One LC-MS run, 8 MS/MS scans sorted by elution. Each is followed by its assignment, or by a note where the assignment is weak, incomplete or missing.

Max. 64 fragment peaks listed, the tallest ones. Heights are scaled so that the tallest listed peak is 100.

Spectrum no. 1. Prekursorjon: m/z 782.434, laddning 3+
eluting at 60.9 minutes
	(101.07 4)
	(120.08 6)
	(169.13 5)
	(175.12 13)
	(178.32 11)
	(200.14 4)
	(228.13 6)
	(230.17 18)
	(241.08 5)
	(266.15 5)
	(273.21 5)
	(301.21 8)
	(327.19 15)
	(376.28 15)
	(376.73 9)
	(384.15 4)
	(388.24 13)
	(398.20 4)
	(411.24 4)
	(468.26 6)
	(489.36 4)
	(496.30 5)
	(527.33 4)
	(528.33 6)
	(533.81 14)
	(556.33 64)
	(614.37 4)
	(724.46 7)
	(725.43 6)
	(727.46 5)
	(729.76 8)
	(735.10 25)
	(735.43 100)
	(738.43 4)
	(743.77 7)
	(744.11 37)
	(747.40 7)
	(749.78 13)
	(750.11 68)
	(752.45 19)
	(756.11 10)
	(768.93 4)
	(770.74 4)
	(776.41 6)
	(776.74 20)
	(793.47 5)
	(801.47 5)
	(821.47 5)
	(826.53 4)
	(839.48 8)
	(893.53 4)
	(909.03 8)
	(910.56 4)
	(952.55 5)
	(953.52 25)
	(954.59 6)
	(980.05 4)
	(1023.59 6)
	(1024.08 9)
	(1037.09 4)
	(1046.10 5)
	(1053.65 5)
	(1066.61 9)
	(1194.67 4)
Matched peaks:
- y1 +R, 175.12
- b1 +(+229.16)-A, 301.21
- b2 +S, 388.24
- b4 +PA, 556.33
- b6 +PV, 752.45
- b7 +S, 839.48
- b8 +N, 953.52
- b9 +L, 1066.61
- b10 +Q, 1194.67
- y5-H3PO4, 614.37
- y6-H3PO4, 727.46
- y7-H3PO4, 826.53
- y8-H3PO4, 954.59
- y9-H3PO4, 1053.65
- y9-H3PO4²⁺, 527.33
- b7-H2O, 821.47
- b18-H3PO4²⁺, 1037.09
- a1, 273.21
- a4, 528.33
- a6, 724.46
- parent-H3PO4³⁺, 749.78
- internal PAP, 266.15
- internal PVSN, 398.20
- imm Q, 101.07
- cleaved tag, 230.17
Putative IDs:
1) (+229.16)-ASPAPVSNLQVQVLTS(+79.97)LRR, probability 0.70
2) (+229.16)-ASPAPVSNLQVQVLT(+79.97)SLRR, probability 0.30

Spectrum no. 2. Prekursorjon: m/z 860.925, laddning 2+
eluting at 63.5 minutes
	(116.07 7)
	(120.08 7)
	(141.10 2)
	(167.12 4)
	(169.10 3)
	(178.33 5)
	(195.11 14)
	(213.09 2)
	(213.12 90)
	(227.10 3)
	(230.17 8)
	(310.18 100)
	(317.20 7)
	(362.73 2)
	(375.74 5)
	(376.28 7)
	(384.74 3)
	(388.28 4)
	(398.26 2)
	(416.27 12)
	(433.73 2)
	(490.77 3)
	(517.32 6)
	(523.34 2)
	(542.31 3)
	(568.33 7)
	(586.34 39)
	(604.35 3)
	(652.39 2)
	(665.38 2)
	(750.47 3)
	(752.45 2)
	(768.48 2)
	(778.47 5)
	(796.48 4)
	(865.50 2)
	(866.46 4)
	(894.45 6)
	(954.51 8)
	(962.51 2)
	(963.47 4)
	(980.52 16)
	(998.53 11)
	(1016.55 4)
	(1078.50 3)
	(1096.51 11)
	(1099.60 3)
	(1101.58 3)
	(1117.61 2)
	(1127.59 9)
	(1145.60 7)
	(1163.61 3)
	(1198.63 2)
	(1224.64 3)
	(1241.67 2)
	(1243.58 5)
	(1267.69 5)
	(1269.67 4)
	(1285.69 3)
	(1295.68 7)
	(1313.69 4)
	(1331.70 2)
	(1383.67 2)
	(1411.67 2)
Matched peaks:
- y1 +P, 116.07
- y2 +P, 213.12
- y3 +P, 310.18
- b1 +(+229.16)-S, 317.20
- b2 +V, 416.27
- b3 +T, 517.32
- b6 +S(+79.97)PI, 894.45
- b8 +SD, 1096.51
- b9 +F, 1243.58
- b11 +PA, 1411.67
- y2-H2O, 195.11
- b2-H2O, 398.26
- b4-H3PO4, 586.34
- b6-H3PO4, 796.48
- b7-H2O, 963.47
- b8-H3PO4, 998.53
- b8-H2O, 1078.50
- b9-H3PO4, 1145.60
- b11-H3PO4, 1313.69
- a2, 388.28
- a6, 866.46
- a11, 1383.67
- internal PA-CO, 141.10
- internal PA, 169.10
- imm F, 120.08
- cleaved tag, 230.17
Putative IDs:
1) (+229.16)-SVTS(+79.97)PISDFPAPPP, probability 0.98
Mods: a TMT 6/10/11-plex tag on the N-terminus and phosphorylation on S4 | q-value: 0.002 | Protein's organism: Mus musculus | Specificity: one end was not made by the enzyme | Residues whose order the peaks leave open: S4-I6, S7-D8, P10-A11

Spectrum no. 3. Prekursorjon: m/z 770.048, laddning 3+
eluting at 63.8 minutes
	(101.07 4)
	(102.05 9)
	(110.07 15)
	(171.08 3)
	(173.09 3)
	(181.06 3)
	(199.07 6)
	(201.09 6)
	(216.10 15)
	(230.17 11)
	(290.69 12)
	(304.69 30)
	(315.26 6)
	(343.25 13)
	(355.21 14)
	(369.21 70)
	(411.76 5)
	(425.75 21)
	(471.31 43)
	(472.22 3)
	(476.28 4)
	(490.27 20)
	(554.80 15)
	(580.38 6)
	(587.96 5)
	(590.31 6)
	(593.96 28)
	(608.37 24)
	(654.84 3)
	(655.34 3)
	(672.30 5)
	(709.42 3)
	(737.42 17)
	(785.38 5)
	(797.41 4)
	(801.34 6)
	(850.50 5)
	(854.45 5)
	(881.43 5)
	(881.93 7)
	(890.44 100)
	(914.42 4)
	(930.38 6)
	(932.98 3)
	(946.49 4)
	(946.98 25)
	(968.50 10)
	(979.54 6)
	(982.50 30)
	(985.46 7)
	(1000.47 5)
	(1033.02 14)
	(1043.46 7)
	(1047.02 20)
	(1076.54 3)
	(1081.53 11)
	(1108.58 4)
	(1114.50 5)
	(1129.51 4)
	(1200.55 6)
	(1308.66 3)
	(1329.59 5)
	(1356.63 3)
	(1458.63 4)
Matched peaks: nothing assigned
Putative IDs: none found

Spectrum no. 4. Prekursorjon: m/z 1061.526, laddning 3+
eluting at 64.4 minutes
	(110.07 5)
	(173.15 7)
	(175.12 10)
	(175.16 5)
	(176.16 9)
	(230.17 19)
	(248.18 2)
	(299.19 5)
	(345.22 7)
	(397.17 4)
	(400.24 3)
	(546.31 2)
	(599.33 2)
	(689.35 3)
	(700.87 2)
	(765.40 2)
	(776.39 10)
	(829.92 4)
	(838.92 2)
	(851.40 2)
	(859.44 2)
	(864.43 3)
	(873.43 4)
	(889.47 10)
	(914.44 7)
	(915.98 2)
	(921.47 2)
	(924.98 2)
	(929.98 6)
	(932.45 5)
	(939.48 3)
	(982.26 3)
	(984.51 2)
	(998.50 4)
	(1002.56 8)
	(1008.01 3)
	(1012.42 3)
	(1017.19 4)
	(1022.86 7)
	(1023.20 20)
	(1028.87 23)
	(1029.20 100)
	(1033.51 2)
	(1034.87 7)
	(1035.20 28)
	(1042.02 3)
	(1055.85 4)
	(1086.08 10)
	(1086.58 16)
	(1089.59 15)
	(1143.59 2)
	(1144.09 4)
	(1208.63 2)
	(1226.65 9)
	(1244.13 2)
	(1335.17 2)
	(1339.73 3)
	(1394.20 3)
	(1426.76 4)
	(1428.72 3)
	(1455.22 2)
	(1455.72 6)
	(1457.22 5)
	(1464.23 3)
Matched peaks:
- y1 +R, 175.12
- y3 +AV, 345.22
- y6 +NTE, 689.35
- y7 +S, 776.39
- y8 +I, 889.47
- y9 +I, 1002.56
- y10 +S, 1089.59
- y11 +H, 1226.65
- y12 +L, 1339.73
- y13 +S, 1426.76
- y17²⁺, 1086.08
- y18²⁺ +D, 1143.59
- b1 +(+229.16)-S(+79.97), 397.17
- b7, 1012.42
- b2-H3PO4, 400.24
- b4-H3PO4, 599.33
- b7-H3PO4, 914.44
- b9-H3PO4²⁺, 700.87
- b10-H3PO4²⁺, 765.40
- b11-H3PO4²⁺, 829.92
- b12-H3PO4²⁺, 873.43
- b13-H3PO4²⁺, 929.98
- b14-H3PO4²⁺, 998.50
- b15-H3PO4²⁺, 1042.02
- parent-H3PO4³⁺, 1028.87
- parent-NH3³⁺, 1055.85
- imm H, 110.07
- cleaved tag, 230.17
- y17²⁺ iso1, 1086.58
- y18²⁺ iso1, 1144.09
Putative IDs:
1) (+229.16)-S(+79.97)TQAAEDK(+229.16)EEESLHSIISNTEAVR, probability 0.98
Mods: a TMT 6/10/11-plex tag on the N-terminus, phosphorylation on S1 and a TMT 6/10/11-plex tag on K8 | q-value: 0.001 | Protein's organism: Mus musculus | Specificity: one end was not made by the enzyme | Residues whose order the peaks leave open: T2-E6, K8-E11, N19-E21, A22-V23

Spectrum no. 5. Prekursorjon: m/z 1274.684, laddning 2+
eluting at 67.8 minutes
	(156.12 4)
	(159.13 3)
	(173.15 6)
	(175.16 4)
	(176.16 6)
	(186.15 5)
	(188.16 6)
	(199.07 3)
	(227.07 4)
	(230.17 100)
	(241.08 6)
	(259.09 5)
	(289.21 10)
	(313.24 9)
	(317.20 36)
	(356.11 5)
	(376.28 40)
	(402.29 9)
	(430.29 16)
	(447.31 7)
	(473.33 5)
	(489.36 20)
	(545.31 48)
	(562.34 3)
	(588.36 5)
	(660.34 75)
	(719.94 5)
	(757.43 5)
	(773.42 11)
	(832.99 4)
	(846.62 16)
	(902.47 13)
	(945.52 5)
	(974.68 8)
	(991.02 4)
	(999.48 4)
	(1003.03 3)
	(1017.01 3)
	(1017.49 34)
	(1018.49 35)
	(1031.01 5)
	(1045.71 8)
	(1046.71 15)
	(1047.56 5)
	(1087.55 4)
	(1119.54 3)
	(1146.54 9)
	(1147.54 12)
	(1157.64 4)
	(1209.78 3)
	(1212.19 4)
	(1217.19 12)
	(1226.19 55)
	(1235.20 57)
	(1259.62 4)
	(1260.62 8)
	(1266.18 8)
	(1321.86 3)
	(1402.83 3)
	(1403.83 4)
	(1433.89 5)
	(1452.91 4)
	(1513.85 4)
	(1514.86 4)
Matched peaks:
- y1 +K(+229.16), 376.28
- y2 +L, 489.36
- y3 +K(+229.16), 846.62
- y4 +Q, 974.68
- y5 +A, 1045.71
- b1 +(+229.16)-S, 317.20
- b2 +I, 430.29
- b3 +D, 545.31
- b4 +D, 660.34
- b5 +L, 773.42
- b6 +E, 902.47
- b7 +D, 1017.49
- b8 +E, 1146.54
- b9 +L, 1259.62
- y8-NH3, 1513.85
- b7-H2O, 999.48
- a1, 289.21
- a2, 402.29
- cleaved tag, 230.17
- b7 iso1, 1018.49
- y5 iso1, 1046.71
- b8 iso1, 1147.54
- b9 iso1, 1260.62
- y8-NH3 iso1, 1514.86
Putative IDs:
1) (+229.16)-SIDDLEDELY(+79.97)AQK(+229.16)LK(+229.16) picked at isotope +1, probability 0.99
Mods: a TMT 6/10/11-plex tag on the N-terminus, phosphorylation on Y10, a TMT 6/10/11-plex tag on K13 and a TMT 6/10/11-plex tag on K15 | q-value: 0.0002 | Protein's organism: Mus musculus | Residues whose order the peaks leave open: none

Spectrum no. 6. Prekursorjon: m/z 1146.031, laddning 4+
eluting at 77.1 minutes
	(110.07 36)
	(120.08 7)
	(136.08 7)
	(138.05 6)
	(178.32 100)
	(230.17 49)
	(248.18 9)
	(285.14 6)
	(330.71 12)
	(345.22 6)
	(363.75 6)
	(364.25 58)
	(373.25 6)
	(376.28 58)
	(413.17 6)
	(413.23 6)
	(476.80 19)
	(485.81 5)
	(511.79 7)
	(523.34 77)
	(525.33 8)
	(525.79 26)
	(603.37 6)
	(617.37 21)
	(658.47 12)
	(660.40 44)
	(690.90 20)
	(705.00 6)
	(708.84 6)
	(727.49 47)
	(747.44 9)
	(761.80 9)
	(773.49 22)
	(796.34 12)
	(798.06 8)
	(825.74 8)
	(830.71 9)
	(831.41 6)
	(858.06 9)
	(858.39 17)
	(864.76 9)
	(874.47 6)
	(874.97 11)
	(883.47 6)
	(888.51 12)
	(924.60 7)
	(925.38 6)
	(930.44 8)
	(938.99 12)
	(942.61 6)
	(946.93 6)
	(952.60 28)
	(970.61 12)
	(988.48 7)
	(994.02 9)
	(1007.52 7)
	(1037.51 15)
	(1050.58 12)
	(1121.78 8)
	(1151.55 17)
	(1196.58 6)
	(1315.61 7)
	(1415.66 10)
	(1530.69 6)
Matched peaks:
- y1 +K(+229.16), 376.28
- y2 +F, 523.34
- y3 +H, 660.40
- y3²⁺, 330.71
- y4 +L, 773.49
- y5 +D, 888.51
- y6 +C(+45.99), 1037.51
- y7 +N, 1151.55
- y9 +TY, 1415.66
- y10 +D, 1530.69
- b2 +(+229.16)-AK(+229.16), 658.47
- b3²⁺ +S(+79.97), 413.23
- b5 +PQ, 1050.58
- b5²⁺, 525.79
- b3-H3PO4, 727.49
- b3-H3PO4²⁺, 364.25
- b5-H3PO4, 952.60
- b5-H3PO4²⁺, 476.80
- b6-H3PO4²⁺, 525.33
- b12-H3PO4²⁺, 874.47
- b13-H3PO4²⁺, 938.99
- b14-H3PO4²⁺, 1007.52
- internal HF, 285.14
- imm H, 110.07
- imm F, 120.08
- imm Y, 136.08
- cleaved tag, 230.17
- b12-H3PO4²⁺ iso1, 874.97
Putative IDs:
1) (+229.16)-AK(+229.16)S(+79.97)PQPPVEEEDEHFDDTVVC(+45.99)LDTYNC(+45.99)DLHFK(+229.16) picked at isotope +1, probability 0.99
Mods: a TMT 6/10/11-plex tag on the N-terminus, a TMT 6/10/11-plex tag on K2, phosphorylation on S3, methylthio (MMTS) blocking on C21, methylthio (MMTS) blocking on C27 and a TMT 6/10/11-plex tag on K32 | Protein's organism: Mus musculus | Residues whose order the peaks leave open: A1-K2, P4-Q5, P6-L22, T24-Y25

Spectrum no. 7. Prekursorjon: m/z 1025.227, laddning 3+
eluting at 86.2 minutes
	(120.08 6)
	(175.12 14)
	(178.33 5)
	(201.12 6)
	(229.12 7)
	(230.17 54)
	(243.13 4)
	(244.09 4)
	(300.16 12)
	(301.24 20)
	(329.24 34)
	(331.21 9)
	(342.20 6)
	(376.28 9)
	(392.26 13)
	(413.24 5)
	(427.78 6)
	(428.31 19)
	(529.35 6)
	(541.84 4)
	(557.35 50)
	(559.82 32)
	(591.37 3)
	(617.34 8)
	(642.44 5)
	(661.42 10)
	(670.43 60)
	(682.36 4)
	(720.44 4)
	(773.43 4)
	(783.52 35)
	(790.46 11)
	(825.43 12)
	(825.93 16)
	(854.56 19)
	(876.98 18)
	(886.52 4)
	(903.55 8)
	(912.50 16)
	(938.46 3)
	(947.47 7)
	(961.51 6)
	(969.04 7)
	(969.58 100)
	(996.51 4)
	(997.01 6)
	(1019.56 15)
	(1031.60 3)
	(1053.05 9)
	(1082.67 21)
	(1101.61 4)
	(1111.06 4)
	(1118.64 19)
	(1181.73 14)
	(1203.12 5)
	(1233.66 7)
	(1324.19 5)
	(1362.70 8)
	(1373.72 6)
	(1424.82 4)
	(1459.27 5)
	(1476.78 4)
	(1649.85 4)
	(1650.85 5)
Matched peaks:
- y1 +R, 175.12
- y3 +K(+229.16)E, 661.42
- y3²⁺, 331.21
- y4 +E, 790.46
- y5 +I, 903.55
- y6 +Q, 1031.60
- y7 +S, 1118.64
- y7²⁺, 559.82
- y8 +D, 1233.66
- y8²⁺, 617.34
- y9 +E, 1362.70
- y12 +SSL, 1649.85
- y12²⁺, 825.43
- y15²⁺ +VQN(+0.98), 996.51
- y16²⁺ +I, 1053.05
- b1 +(+229.16)-V, 329.24
- b2 +V, 428.31
- b3 +E, 557.35
- b4 +L, 670.43
- b5 +L, 783.52
- b6 +A, 854.56
- b7 +D, 969.58
- b8 +I, 1082.67
- b9 +V, 1181.73
- b11 +QN(+0.98), 1424.82
- y4-NH3, 773.43
- y5-NH3, 886.52
- y7-NH3, 1101.61
- y14-NH3²⁺, 938.46
- a1, 301.24
- a3, 529.35
- a4, 642.44
- parent-NH3³⁺, 1019.56
- internal SL, 201.12
- internal VE, 229.12
- internal EL, 243.13
- internal QN(+0.98), 244.09
- internal LAD, 300.16
- internal VEL, 342.20
- internal LLAD, 413.24
- cleaved tag, 230.17
- y12²⁺ iso1, 825.93
- y15²⁺ iso1, 997.01
- y12 iso1, 1650.85
Putative IDs:
1) (+229.16)-VVELLADIVQN(+0.98)SSLEDSQIEK(+229.16)ER, probability 0.80
2) (+229.16)-VVELLADIVQ(+0.98)NSSLEDSQIEK(+229.16)ER, probability 0.15
Protein's organism: Mus musculus

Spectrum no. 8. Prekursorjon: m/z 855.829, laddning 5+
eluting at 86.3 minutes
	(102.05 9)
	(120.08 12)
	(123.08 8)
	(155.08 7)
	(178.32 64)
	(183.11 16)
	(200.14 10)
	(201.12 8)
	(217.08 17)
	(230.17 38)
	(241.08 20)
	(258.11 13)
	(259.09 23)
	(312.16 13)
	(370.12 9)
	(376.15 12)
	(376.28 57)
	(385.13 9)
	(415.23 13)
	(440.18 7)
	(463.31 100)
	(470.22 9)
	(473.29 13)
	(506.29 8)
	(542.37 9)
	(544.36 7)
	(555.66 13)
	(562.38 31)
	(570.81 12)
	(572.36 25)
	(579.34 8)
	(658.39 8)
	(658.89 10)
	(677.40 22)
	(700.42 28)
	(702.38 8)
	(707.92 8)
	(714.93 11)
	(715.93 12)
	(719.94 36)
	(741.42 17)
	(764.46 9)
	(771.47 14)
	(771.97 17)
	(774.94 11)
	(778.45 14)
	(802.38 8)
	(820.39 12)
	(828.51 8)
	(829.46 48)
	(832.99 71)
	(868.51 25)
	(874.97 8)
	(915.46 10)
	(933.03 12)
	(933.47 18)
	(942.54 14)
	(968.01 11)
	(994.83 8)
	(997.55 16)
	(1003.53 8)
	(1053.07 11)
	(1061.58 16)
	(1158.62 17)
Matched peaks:
- y1 +K(+229.16), 376.28
- y2 +S, 463.31
- y3 +V, 562.38
- y4 +D, 677.40
- y5 +T, 778.45
- b3 +(+229.16)-VGS, 473.29
- b4 +V, 572.36
- b5 +Q, 700.42
- b6 +E, 829.46
- b7 +L, 942.54
- b9 +SE, 1158.62
- y3-H2O, 544.36
- internal PGVTD, 470.22
- imm E, 102.05
- cleaved tag, 230.17
Putative IDs:
1) (+229.16)-VGSVQELSELSETVLETLHDAM(+15.99)HETLC(+45.99)PGVTDVSK(+229.16) picked at isotope +1, probability 0.60
2) (+229.16)-VGSVQELSELSETVLETLHDAMHETLC(+45.99)P(+15.99)GVTDVSK(+229.16) picked at isotope +1, probability 0.20
3) none of these, probability 0.20

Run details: The sample was obtained from Mus musculus. Sample details: strain: C57BL/6J; material: quadriceps muscle; extract: TiO2 phosphopeptide enrichment (acetyl-lysine flow-through); sex: male; mixed groups: young, aged, aged + Corylin, pooled reference. Protease: trypsin. Mass spectrometer: Orbitrap Fusion Lumos.